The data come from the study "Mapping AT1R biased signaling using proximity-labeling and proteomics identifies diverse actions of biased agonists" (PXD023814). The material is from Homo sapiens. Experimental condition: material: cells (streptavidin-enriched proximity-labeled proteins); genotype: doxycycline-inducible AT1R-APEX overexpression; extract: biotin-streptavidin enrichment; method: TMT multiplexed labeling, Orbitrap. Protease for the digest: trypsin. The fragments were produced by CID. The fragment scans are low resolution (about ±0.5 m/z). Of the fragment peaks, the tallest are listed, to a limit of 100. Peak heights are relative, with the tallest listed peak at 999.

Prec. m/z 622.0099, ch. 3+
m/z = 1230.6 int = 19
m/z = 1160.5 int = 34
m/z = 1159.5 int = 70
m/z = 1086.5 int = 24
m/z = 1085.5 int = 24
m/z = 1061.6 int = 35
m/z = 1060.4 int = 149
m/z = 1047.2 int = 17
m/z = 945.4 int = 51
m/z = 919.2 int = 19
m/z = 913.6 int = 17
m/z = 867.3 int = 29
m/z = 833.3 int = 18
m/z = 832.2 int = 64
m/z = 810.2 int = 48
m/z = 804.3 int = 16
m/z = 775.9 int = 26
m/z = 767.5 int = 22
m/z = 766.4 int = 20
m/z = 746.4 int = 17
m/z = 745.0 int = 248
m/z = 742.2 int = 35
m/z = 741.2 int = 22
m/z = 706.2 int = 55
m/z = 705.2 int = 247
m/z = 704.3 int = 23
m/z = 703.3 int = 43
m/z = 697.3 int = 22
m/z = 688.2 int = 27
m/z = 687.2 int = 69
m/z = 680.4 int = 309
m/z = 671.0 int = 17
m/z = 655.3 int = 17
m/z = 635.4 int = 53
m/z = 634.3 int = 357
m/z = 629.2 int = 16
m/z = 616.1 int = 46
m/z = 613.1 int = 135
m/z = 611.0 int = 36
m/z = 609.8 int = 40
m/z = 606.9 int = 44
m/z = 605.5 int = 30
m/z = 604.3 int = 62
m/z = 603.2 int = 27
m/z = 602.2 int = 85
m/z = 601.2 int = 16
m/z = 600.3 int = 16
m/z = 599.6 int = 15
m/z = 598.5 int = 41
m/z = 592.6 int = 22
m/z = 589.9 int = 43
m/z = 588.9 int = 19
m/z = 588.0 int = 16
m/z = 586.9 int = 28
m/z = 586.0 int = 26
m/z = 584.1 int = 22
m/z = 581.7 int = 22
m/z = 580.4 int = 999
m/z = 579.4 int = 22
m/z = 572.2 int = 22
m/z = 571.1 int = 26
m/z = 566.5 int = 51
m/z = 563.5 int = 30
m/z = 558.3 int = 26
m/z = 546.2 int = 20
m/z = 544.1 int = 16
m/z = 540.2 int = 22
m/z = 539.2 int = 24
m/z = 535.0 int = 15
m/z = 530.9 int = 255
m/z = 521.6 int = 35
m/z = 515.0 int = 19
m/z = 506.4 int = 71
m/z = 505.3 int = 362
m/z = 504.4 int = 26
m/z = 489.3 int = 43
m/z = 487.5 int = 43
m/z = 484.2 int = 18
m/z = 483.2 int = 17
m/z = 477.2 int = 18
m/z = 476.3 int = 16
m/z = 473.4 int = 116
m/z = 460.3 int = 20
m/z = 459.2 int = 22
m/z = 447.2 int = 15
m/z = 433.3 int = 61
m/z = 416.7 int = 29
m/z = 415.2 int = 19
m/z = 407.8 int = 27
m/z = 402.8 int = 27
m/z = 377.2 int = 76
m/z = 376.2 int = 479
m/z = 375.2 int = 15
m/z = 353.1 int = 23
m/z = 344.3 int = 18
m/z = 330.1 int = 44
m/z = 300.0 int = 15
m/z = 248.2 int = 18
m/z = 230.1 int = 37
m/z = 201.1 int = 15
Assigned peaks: {"353.1": "y4^2+", "376.2": "y1", "377.2": "y1 M+1", "473.4": "b6^2+", "489.3": "b2", "505.3": "y2", "506.4": "y2 M+1", "530.9": "b7^2+", "580.4": "b8^2+", "602.2": "b3", "603.2": "b3 M+1", "634.3": "y3", "635.4": "y3 M+1", "680.4": "b10^2+", "703.3": "b4", "704.3": "b4 M+1", "705.2": "y4", "706.2": "y4 M+1", "745.0": "b11^2+", "945.4": "b6", "1060.4": "b7", "1061.6": "b7 M+1", "1159.5": "b8", "1160.5": "b8 M+1"}
First choice: (tmt)-C(cam)VLTELDVAEEK(tmt)
Certainty: confident
Modified residues: a TMT 6/10/11-plex tag on the N-terminus, carbamidomethylation on C1 and a TMT 6/10/11-plex tag on K12; Molecular formula: C75[13C]8H140N16[15N]2O27S; Theoretical neutral mass: 1863.0065 Da; Precursor mass error: +0.7 ppm; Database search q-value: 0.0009; Organism: Homo sapiens; Peptide ends: one end was not made by the enzyme